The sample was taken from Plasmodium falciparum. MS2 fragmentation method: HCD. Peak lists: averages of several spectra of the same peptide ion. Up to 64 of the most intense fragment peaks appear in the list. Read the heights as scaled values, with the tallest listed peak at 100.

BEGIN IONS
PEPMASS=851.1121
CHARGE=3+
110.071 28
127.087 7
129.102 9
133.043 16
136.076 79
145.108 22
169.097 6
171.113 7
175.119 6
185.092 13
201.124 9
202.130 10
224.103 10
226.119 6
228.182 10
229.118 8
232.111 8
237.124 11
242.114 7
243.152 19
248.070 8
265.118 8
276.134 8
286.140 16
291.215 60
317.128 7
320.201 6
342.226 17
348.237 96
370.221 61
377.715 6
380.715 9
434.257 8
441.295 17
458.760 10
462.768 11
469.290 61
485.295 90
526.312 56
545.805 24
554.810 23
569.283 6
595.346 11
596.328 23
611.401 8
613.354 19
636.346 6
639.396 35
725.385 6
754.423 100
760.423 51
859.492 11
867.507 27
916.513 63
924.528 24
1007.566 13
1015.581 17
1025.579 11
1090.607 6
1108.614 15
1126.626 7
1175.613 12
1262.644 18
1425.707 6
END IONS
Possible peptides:
* (itraq4)-GPAVGIDLGTTYSC(cam)VGVFQHGK(itraq4) (prob. 0.99)
Mods: an iTRAQ 4-plex tag on the N-terminus, carbamidomethylation on C14 and an iTRAQ 4-plex tag on K22
Bond coverage: 20 of 21
Annotation:
110.071,H immonium
133.043,C(cam) immonium
136.076,Y immonium
145.108,whole tag
169.097,int PA
171.113,int AV
201.124,int ID-CO
202.130,b1
229.118,int ID
237.124,int TY-CO
243.152,y3^2
248.070,int SC(cam)
265.118,int TY
276.134,int FQ
286.140,int GID
291.215,y1
317.128,int C(cam)VG
342.226,a3
348.237,y2
370.221,b3
380.715,y5^2
441.295,a4
458.760,y7^2
469.290,b4
485.295,y3
526.312,b5
595.346,y4-H2O
596.328,y4-NH3
611.401,a6
613.354,y4
639.396,b6
754.423,b7
760.423,y5
859.492,y6
867.507,b8
916.513,y7
924.528,b9
1007.566,b10-H2O
1015.581,y8
1025.579,b10
1108.614,b11-H2O
1126.626,b11
1175.613,y9
1262.644,y10
1425.707,y11